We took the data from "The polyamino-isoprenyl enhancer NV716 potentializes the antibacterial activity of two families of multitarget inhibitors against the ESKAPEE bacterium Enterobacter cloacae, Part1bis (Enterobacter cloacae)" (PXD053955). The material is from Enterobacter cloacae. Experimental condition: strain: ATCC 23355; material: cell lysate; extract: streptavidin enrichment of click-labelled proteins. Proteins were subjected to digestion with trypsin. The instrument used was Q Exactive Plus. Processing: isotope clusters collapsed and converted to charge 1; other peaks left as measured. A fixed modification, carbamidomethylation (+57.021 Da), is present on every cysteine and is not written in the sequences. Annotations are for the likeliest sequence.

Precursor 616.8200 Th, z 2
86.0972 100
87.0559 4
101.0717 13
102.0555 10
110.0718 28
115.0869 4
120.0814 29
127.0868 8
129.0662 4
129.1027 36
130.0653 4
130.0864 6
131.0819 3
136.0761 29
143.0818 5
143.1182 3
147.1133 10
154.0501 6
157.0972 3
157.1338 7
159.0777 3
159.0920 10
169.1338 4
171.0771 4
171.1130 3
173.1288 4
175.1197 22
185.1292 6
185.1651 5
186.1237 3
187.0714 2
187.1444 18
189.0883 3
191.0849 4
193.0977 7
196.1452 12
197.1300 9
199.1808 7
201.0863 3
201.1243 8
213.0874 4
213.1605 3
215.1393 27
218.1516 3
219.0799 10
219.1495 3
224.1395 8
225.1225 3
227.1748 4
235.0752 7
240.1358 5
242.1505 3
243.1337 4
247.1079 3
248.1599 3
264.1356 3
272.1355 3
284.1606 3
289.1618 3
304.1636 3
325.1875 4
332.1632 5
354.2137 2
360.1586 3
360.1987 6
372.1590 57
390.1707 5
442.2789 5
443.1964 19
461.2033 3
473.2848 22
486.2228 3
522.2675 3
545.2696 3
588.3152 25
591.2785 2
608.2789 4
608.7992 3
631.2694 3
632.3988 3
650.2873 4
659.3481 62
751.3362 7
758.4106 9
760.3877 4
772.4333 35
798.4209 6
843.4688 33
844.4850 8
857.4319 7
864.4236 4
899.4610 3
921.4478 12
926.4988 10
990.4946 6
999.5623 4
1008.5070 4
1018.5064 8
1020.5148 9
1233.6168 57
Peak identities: y_1 (175.1197), y_2 (289.1618), y_3 (360.1987), y_4 (473.2848), y_5 (588.3152), y_6 (659.3481), y_7 (772.4333), y_8 (843.4688), y_9 (990.4946), b_2 (243.1337), b_3 (390.1707), b_4 (461.2033), y_2-NH3 (272.1355), b_2-H2O (225.1225), b_3-H2O (372.1590), b_4-H2O (443.1964), a_1 (102.0555), a_2 (215.1393), int. AL-CO (157.1338), int. AD-CO (159.0777), int. AL (185.1292), int. AD (187.0714), int. M(+15.99)A-CO (191.0849), int. M(+15.99)A (219.0799), int. IM(+15.99)A (332.1632), imm L/I (86.0972), imm N (87.0559)
Ranking:
1. EIM(+15.99)ALADLANR | secure
Modifications: oxidation on M3 | Molecular formula: C51H89N15O18S | Calculated mass: 1231.6231 Da | Mass error: +1.9 ppm | Protein: Methionine--tRNA ligase (metG, A0A4Q2E7X3) | Protein positions: 444-454 | Species: Enterobacter cloacae